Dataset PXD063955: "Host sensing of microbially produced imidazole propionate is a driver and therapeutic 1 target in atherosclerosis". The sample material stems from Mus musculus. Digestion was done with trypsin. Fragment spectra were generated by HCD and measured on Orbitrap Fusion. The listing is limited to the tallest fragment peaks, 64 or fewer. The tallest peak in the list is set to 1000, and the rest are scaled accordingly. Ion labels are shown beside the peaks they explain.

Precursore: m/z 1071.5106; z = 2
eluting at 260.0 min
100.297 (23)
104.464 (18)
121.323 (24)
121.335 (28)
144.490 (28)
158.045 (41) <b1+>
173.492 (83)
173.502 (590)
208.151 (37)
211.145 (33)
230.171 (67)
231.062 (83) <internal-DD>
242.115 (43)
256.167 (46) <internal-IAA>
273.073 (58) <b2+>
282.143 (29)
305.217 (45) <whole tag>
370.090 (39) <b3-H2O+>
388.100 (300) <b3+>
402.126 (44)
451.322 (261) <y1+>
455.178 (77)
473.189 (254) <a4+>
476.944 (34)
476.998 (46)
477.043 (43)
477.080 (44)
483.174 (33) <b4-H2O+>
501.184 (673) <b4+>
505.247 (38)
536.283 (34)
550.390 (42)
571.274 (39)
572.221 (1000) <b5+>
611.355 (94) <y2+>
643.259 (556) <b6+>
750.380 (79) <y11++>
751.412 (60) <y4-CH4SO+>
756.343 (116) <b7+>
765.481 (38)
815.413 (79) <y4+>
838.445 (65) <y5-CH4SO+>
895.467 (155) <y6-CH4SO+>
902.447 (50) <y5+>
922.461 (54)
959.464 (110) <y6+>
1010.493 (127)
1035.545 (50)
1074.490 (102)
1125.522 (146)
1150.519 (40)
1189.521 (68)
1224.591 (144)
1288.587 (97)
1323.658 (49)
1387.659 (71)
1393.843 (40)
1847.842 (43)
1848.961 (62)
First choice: (+42.01)-DDDIAALVVDNGSGM(+15.99)C(+57.02)K(+304.21) (confident)
Formula: C81[13C]7H145N21[15N]2O34S2; Monoisotopic mass: 2140.9941 Da; Precursor error: +5.8 ppm; Explained intensity: 62%; Backbone bonds with an ion: 12 of 16; Source protein: Actin, cytoplasmic 1 (Actb, P60710); Residues: 2-18; Observed mass: 2141.007 Da